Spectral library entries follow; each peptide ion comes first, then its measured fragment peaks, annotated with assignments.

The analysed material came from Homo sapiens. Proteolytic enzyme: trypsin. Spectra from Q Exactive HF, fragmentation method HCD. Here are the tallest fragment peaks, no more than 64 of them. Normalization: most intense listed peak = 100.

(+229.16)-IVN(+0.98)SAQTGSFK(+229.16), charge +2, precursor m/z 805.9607
ion at 110.072, 15
ion at 120.081, 4 <imm F>
ion at 159.139, 2
ion at 173.150, 6
ion at 175.156, 3
ion at 176.166, 3
ion at 186.153, 6
ion at 188.160, 7
ion at 200.103, 2 <int(AQ)>
ion at 208.273, 9
ion at 229.167, 2
ion at 229.186, 2
ion at 230.170, 100 <intact tag>
ion at 230.177, 23
ion at 232.057, 2
ion at 260.052, 2
ion at 285.135, 2
ion at 301.251, 4
ion at 315.259, 33 <a1>
ion at 329.245, 5
ion at 342.270, 4
ion at 343.254, 46 <b1>
ion at 376.276, 18 <y1>
ion at 380.239, 2
ion at 384.297, 5
ion at 400.283, 2
ion at 414.328, 5 <a2>
ion at 442.323, 19 <b2>
ion at 457.304, 2
ion at 459.349, 2
ion at 460.333, 5
ion at 485.365, 3
ion at 523.344, 10 <y2>
ion at 538.371, 17
ion at 557.350, 45 <b3>
ion at 571.346, 9
ion at 609.407, 7
ion at 610.377, 6 <y3>
ion at 644.381, 6 <b4>
ion at 667.397, 10 <y4>
ion at 690.418, 4
ion at 715.419, 2 <b5>
ion at 718.415, 7
ion at 719.377, 2
ion at 753.415, 2
ion at 756.475, 4
ion at 768.445, 8 <y5>
ion at 827.477, 4
ion at 843.477, 3 <b6>
ion at 855.472, 6
ion at 896.504, 2 <y6>
ion at 967.543, 3 <y7>
ion at 968.544, 3 <y7 iso1>
ion at 1002.542, 3
ion at 1037.566, 2
ion at 1054.574, 15 <y8>
ion at 1169.599, 7 <y9>
ion at 1170.602, 7 <y9 iso1>
ion at 1268.672, 2 <y10>
ion at 1269.674, 3 <y10 iso1>
ion at 1452.801, 2
ion at 1453.803, 3
ion at 1455.797, 2
ion at 1456.798, 5
Est. probability: 99%